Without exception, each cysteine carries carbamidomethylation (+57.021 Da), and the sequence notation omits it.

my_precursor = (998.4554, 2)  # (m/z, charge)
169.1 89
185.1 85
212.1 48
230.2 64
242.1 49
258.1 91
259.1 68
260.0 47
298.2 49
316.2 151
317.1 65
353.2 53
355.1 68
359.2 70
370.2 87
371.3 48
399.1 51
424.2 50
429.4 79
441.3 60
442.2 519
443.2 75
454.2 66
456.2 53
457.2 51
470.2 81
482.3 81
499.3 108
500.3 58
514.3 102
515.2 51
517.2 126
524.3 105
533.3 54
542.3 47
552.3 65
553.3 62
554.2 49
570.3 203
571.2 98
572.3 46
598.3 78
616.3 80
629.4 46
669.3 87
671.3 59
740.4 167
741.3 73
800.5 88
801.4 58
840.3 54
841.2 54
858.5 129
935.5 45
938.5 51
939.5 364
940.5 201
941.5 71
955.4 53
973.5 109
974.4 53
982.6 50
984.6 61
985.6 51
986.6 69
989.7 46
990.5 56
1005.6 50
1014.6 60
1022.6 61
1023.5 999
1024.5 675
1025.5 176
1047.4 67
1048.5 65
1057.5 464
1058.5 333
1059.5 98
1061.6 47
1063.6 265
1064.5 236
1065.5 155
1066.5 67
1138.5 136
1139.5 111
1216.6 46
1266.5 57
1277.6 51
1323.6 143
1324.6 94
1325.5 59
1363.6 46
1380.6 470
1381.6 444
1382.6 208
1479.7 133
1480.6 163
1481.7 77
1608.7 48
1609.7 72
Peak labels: y(1) = 185.1, b(3)-H2O = 242.1, b(4)-H2O = 370.2, y(3)-H2O = 424.2, y(3) = 442.2, y(3) iso1 = 443.2, b(5)-H2O = 499.3, b(5) = 517.2, y(4)-H2O = 552.3, y(4) = 570.3, y(4) iso1 = 571.2, b(6)-H2O = 598.3, b(6) = 616.3, y(5) = 669.3, y(6) = 740.4, y(6) iso1 = 741.3, b(9)-H2O = 840.3, b(9) = 858.5, b(10)-H2O = 955.4, b(10) = 973.5, b(10) iso1 = 974.4, y(9) = 1023.5, y(9) iso1 = 1024.5, y(10) = 1138.5, y(10) iso1 = 1139.5, y(11) = 1266.5, y(12) = 1323.6, y(12) iso1 = 1324.6, y(13)-NH3 = 1363.6, y(13) = 1380.6, y(13) iso1 = 1381.6, y(14) = 1479.7, y(15) = 1608.7
Candidate peptides:
1. TGTQEVGGQDPGEAVQPCR(+10) - 0.99
Calculated monoisotopic mass: 1994.8991 Da
Error: -1.4 ppm
Explained intensity: 48%
Protein: Opioid growth factor receptor (OGFR, Q9NZT2)
Position in protein: 426-444

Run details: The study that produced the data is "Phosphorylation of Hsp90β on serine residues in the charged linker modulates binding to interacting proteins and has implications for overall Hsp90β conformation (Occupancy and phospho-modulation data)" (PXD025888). Species of origin: Homo sapiens. Acquisition instrument: Orbitrap Fusion. Low-resolution MS/MS; allow 0.5 m/z on fragment masses.